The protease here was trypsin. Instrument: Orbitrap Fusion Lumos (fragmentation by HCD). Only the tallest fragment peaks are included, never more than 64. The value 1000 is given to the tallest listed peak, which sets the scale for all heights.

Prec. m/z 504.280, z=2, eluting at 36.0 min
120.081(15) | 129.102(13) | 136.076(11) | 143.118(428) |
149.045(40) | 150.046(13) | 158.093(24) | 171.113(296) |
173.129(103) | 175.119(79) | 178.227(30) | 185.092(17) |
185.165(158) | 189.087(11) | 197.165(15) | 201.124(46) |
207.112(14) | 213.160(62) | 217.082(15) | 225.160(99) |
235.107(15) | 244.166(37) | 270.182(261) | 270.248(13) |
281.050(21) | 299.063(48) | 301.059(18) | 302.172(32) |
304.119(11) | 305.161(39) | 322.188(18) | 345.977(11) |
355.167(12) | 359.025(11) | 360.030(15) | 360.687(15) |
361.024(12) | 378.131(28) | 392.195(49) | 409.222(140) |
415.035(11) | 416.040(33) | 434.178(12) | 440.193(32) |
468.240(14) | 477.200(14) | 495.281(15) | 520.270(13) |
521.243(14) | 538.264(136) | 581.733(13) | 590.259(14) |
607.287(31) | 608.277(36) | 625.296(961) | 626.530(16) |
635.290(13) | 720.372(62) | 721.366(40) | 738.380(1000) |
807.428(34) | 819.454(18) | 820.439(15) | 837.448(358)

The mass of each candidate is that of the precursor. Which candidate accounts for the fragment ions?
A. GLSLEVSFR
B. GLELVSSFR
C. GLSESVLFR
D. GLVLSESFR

GLVLSESFR, choice D. Ion matches (b and y): 5 for A, 5 for B, 4 for C and 9 for D.

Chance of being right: 0.99
Peak annotations:
y6: 738.38
y5: 625.30
a2: 143.12
y7: 837.45
b2: 171.11
b3: 270.18
int. LV-CO: 185.17
y3: 409.22
y4: 538.26
int. LS-CO: 173.13
y1: 175.12
y6-H2O: 720.37
int. LV: 213.16
y3-NH3: 392.20
int. LS: 201.12
y2-NH3: 305.16
y5-H2O: 607.29
y1-NH3: 158.09
y2: 322.19
int. SE: 217.08
immonium F: 120.08
y6-H2O²⁺: 360.69
int. SF: 235.11
int. SF-CO: 207.11
int. SE-CO: 189.09